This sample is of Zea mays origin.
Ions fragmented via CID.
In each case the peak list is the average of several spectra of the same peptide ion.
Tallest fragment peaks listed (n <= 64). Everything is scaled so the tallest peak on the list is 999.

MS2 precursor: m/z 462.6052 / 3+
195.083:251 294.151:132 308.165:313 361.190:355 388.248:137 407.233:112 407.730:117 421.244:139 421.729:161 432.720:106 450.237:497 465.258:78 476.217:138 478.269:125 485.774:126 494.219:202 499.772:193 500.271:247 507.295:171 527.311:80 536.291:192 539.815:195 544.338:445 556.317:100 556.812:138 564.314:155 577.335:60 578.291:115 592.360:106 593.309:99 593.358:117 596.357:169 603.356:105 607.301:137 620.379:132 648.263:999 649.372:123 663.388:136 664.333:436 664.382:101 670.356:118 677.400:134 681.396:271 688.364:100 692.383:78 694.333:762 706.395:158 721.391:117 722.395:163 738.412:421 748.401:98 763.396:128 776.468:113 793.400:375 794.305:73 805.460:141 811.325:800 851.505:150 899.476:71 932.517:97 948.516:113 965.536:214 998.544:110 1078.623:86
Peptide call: GHILNLGHGVLQK, near certain, 99%
Mods: none
Calculated monoisotopic mass: 1384.7939 Da
Bonds covered: 10 of 12
Peaks accounted for:
| m/z | ion |
|---|---|
| 195.083 | b2 |
| 294.151 | int(HGV) |
| 308.165 | b3 |
| 361.190 | y7-NH3++ |
| 388.248 | y3 |
| 407.233 | int(HGVL) |
| 421.244 | b4 |
| 421.729 | b8++ |
| 450.237 | b9++ |
| 478.269 | int(HILN) |
| 499.772 | b10++ |
| 527.311 | y5-NH3 |
| 539.815 | y10++ |
| 544.338 | y5 |
| 556.317 | b11++ |
| 556.812 | b11++ M+1 |
| 596.357 | y11++ |
| 664.382 | y6-NH3 |
| 681.396 | y6 |
| 688.364 | b7-NH3 |
| 721.391 | y7-NH3 |
| 738.412 | y7 |
| 851.505 | y8 |
| 899.476 | b9 |
| 948.516 | y9-NH3 |
| 965.536 | y9 |
| 998.544 | b10 |
| 1078.623 | y10 |